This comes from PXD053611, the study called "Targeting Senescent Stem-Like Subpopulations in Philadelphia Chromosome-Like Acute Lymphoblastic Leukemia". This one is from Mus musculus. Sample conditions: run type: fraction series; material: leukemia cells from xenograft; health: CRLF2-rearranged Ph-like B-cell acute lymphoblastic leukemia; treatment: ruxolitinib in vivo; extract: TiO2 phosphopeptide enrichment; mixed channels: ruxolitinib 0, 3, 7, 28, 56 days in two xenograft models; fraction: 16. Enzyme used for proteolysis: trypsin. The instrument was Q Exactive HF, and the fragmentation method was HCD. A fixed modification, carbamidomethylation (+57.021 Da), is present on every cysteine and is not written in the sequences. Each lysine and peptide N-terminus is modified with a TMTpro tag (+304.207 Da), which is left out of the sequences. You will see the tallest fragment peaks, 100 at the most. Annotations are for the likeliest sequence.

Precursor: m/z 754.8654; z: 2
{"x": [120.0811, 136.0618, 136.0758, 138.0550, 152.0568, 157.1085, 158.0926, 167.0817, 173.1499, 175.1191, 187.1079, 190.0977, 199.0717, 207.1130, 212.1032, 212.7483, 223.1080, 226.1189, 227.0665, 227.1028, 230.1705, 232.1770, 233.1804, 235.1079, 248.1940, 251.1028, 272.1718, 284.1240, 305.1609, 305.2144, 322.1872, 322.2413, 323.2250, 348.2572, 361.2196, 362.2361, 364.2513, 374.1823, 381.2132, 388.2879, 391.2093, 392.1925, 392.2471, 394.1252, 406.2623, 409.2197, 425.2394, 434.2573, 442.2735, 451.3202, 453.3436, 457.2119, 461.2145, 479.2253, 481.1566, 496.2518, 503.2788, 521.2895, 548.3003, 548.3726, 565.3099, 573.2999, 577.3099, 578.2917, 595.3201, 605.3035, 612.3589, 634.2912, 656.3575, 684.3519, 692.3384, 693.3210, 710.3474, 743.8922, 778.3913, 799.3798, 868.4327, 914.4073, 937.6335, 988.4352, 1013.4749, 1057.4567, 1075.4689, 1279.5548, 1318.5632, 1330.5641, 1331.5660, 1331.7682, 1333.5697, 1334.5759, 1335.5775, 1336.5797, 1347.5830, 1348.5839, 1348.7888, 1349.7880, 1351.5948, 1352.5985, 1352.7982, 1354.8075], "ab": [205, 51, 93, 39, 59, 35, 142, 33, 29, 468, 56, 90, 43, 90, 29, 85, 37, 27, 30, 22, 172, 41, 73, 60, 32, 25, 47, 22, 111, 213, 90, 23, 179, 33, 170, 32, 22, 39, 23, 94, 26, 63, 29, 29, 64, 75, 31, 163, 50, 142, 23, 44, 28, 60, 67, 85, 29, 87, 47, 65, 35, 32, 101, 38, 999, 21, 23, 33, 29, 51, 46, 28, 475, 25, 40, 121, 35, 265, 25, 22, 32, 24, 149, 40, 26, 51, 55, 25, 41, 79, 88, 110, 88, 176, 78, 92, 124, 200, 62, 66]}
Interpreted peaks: 175.12 is y1 +R | 322.19 is y2 +F | 409.22 is y3 +S | 496.25 is y4 +S | 595.32 is y5 +V | 710.35 is y6 +D | 988.44 is y8 +YD | 1075.47 is y9 +S | 434.26 is b1 +E | 521.29 is b2 +S | 684.35 is b3 +Y | 799.38 is b4 +D | 914.41 is b5 +D | 1013.47 is b6 +V | 157.11 is y1-H2O | 158.09 is y1-NH3 | 305.16 is y2-NH3 | 391.21 is y3-H2O | 392.19 is y3-NH3 | 479.23 is y4-NH3 | 577.31 is y5-H2O | 578.29 is y5-NH3 | 692.34 is y6-H2O | 693.32 is y6-NH3 | 1057.46 is y9-H2O | 503.28 is b2-H2O | 406.26 is a1 | 656.36 is a3 | 187.11 is int(VS) | 207.11 is int(SF-CO) | 223.11 is int(SY-CO) | 235.11 is int(SF) | 251.10 is int(SY) | 394.13 is int(YDD) | 481.16 is int(SYDD) | 120.08 is F immonium | 136.08 is Y immonium | 305.21 is tag ion
What it could be:
- ESYDDVSSFR | 0.99
PTMs: only the fixed ones; Calculated mass: 1507.7115 Da; Error: +3.1 ppm; Intensity explained: 56%; Bond coverage: 9 of 9; Precursor neutral mass: 1507.716 Da; Residues the ladder does not order: none